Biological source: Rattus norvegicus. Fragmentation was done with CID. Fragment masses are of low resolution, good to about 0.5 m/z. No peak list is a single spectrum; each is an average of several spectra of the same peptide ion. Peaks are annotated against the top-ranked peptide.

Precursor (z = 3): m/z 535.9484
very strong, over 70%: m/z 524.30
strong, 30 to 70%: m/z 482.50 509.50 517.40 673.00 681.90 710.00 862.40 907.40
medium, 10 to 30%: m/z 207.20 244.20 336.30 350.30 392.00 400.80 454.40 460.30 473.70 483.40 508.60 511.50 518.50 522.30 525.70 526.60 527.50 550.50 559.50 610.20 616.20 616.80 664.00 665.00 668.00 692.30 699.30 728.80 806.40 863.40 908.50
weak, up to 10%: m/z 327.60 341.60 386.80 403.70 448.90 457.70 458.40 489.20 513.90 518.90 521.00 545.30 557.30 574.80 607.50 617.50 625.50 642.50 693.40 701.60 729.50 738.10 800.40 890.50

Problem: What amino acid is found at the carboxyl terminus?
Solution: Lysine (K)

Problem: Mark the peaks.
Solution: y2 +PK 244.20, y5 +STI 545.30, y6 +F 692.30, y7 +N 806.40, y7²⁺ 403.70, y8 +T 907.40, y8²⁺ 454.40, y10²⁺ +PL 559.50, y13²⁺ +KDN 738.10, b4 489.20, b6 +PL 699.30, b6²⁺ 350.30, b7 +T 800.40, b7²⁺ 400.80, b8²⁺ +N 457.70, b10²⁺ +FS 574.80, b11²⁺ +T 625.50, b12²⁺ +I 681.90, y8-NH3 890.50, b12-H2O²⁺ 673.00, y11²⁺ or b11-H2O²⁺ 616.20, y6 M+1 693.40, y8 M+1 908.50

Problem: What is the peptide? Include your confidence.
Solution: MKDNPLTNFSTIPK, 0.99